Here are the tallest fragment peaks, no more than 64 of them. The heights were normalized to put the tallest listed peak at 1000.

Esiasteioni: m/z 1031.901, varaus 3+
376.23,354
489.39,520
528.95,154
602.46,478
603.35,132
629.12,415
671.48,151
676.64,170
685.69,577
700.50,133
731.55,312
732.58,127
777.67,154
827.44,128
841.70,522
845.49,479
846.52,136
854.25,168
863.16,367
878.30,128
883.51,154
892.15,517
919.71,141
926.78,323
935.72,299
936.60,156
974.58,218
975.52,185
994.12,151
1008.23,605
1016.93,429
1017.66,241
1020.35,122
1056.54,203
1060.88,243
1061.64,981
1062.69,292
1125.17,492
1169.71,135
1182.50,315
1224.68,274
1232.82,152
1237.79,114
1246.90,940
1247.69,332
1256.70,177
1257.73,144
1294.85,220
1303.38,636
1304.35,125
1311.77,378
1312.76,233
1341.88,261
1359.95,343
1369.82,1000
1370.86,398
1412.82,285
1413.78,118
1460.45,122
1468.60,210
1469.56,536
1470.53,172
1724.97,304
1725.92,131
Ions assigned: y1 +K[+229.1629] at 376.23, y2 +L at 489.39, y3 +I at 602.46, y4 +E at 731.55, y5 +N at 845.49, y6 +E at 974.58, y7 +S at 1061.64, y8 +Y at 1224.68, y9 +S at 1311.77, y10 +T at 1412.82, y13 +PSQ at 1724.97, y13²⁺ at 863.16, y14²⁺ +L at 919.71, b7 at 1056.54, b7²⁺ at 528.95, b8 +L at 1169.71, b9 +S at 1256.70, b9²⁺ at 629.12, b10 +L at 1369.82, b10²⁺ at 685.69, b12²⁺ +PS at 777.67, b13²⁺ +Q at 841.70, b14²⁺ +T at 892.15, b15²⁺ +S at 935.72, b16²⁺ +Y at 1016.93, b17²⁺ +S at 1060.88, b18²⁺ +E at 1125.17, b19²⁺ +N at 1182.50, b20²⁺ +E at 1246.90, b21²⁺ +I at 1303.38, b22²⁺ +L at 1359.95, b4-NH3 at 700.50, b16-H2O²⁺ at 1008.23, b20-H2O²⁺ at 1237.79, a10 at 1341.88, y22³⁺ or b15-H2O²⁺ at 926.78, y3 iso1 at 603.35, y4 iso1 at 732.58, y5 iso1 at 846.52, y7 iso1 at 1062.69, b9 iso1 at 1257.73, y9 iso1 at 1312.76, b10 iso1 at 1370.86, y10 iso1 at 1413.78, y13 iso1 at 1725.92
Suggested sequence: [+229.1629]-SMLRPLELSLPSQTSYSENEILK[+229.1629]
Est. probability: 99%
Molecular formula: C131[13C]8H231N31[15N]2O43S | Calculated mass: 3092.6833 Da | Intensity explained: 81% | Bonds covered: 15 of 22 | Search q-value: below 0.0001 | Precursor neutral mass: 3092.681 Da | Order taken from the database: S1-E7, P11-S12

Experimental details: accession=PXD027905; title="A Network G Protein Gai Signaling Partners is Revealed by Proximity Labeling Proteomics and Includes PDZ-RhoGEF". The sample was sourced from Homo sapiens. Enzyme used for proteolysis: trypsin. Mass spectrometer Orbitrap Fusion, fragmentation CID. Fragment m/z values are accurate only to about 0.5.